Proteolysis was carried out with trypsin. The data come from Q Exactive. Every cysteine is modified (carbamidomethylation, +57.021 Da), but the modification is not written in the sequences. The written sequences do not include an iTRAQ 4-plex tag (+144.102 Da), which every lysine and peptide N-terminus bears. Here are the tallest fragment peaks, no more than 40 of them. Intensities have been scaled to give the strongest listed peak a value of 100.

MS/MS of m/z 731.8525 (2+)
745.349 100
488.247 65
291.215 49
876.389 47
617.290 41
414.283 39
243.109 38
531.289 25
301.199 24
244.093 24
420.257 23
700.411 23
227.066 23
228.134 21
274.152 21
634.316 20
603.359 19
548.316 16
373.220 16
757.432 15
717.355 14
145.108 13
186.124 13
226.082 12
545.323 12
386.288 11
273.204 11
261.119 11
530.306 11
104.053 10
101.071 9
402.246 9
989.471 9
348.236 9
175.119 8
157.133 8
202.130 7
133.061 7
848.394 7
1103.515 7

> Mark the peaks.
immonium Q = 101.071, immonium M = 104.053, y(1) = 133.061, cleaved tag = 145.108, internal-LN = 228.134, y(2)-H2O = 243.109, y(2)-NH3 = 244.093, y(2) = 261.119, b(1) = 274.152, b(2) = 373.220, b(3) = 488.247, b(4) = 617.290, a(5) = 717.355, b(5) = 745.349, a(6) = 848.394, b(6) = 876.389, b(7) = 989.471, b(8) = 1103.515

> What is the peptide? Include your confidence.
EVDEQMLNVQN (prob. 99%)

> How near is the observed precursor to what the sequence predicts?
The calculated m/z is 731.8518, so the error is +0.9 ppm.

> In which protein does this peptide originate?
Tubulin beta-4B chain (Tubb4b, P68372), residues 325 to 335; it is shared, with other genes numbering 3.

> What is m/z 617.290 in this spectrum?
Peak m/z 617.290 -> b(4): the first 4 residues (EVDE), charge 1+.